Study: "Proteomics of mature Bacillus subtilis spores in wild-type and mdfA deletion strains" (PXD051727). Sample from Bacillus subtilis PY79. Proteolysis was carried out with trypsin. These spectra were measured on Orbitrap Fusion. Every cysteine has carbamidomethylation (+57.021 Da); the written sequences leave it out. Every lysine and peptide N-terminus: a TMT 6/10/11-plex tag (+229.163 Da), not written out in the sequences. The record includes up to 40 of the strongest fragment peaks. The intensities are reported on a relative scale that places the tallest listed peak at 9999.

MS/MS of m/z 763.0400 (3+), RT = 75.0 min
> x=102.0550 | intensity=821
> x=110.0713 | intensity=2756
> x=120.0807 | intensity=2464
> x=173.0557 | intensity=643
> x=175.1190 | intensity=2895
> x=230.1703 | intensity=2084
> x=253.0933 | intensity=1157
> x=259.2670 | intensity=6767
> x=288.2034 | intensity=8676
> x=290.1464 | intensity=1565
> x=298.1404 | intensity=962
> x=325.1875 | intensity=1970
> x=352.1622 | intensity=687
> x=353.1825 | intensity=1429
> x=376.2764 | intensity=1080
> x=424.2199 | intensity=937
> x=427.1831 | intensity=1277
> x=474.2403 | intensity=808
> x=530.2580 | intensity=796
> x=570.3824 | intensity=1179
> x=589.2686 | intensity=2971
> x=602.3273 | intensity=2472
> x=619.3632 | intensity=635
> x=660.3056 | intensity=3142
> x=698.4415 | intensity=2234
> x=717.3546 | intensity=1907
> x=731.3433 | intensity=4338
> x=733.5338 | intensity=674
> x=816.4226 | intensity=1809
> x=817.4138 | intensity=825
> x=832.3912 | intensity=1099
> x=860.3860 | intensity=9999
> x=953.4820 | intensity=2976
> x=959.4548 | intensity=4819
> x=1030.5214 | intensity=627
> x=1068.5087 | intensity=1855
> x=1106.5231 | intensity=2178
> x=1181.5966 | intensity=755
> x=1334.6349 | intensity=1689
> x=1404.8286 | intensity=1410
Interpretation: EN(deam)DAAEVFIDHVDQADIR
Confidence: 0.98
Formula: C95[13C]4H152N25[15N]O36
Intensity explained: 72%
Bonds covered: 14 of 17
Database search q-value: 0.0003
From protein: Uncharacterized protein YhcB (yhcB, P54586)
Protein positions: 27-44
Species: Bacillus subtilis
Observed mass: 2286.098 Da
Stretches of unproven order: E1-N2, Q14-D16
Fragment ions:
> x=102.0550 | intensity=821 | ann=imm. E
> x=110.0713 | intensity=2756 | ann=imm. H
> x=120.0807 | intensity=2464 | ann=imm. F
> x=173.0557 | intensity=643 | ann=?
> x=175.1190 | intensity=2895 | ann=y1
> x=230.1703 | intensity=2084 | ann=tag ion
> x=253.0933 | intensity=1157 | ann=int DH
> x=259.2670 | intensity=6767 | ann=?
> x=288.2034 | intensity=8676 | ann=y2
> x=290.1464 | intensity=1565 | ann=?
> x=298.1404 | intensity=962 | ann=?
> x=325.1875 | intensity=1970 | ann=?
> x=352.1622 | intensity=687 | ann=int DHV
> x=353.1825 | intensity=1429 | ann=?
> x=376.2764 | intensity=1080 | ann=?
> x=424.2199 | intensity=937 | ann=?
> x=427.1831 | intensity=1277 | ann=?
> x=474.2403 | intensity=808 | ann=b2
> x=530.2580 | intensity=796 | ann=?
> x=570.3824 | intensity=1179 | ann=?
> x=589.2686 | intensity=2971 | ann=b3
> x=602.3273 | intensity=2472 | ann=y5
> x=619.3632 | intensity=635 | ann=?
> x=660.3056 | intensity=3142 | ann=b4
> x=698.4415 | intensity=2234 | ann=?
> x=717.3546 | intensity=1907 | ann=y6
> x=731.3433 | intensity=4338 | ann=b5
> x=733.5338 | intensity=674 | ann=?
> x=816.4226 | intensity=1809 | ann=y7
> x=817.4138 | intensity=825 | ann=?
> x=832.3912 | intensity=1099 | ann=a6
> x=860.3860 | intensity=9999 | ann=b6
> x=953.4820 | intensity=2976 | ann=y8
> x=959.4548 | intensity=4819 | ann=b7
> x=1030.5214 | intensity=627 | ann=?
> x=1068.5087 | intensity=1855 | ann=y9
> x=1106.5231 | intensity=2178 | ann=b8
> x=1181.5966 | intensity=755 | ann=y10
> x=1334.6349 | intensity=1689 | ann=b10
> x=1404.8286 | intensity=1410 | ann=?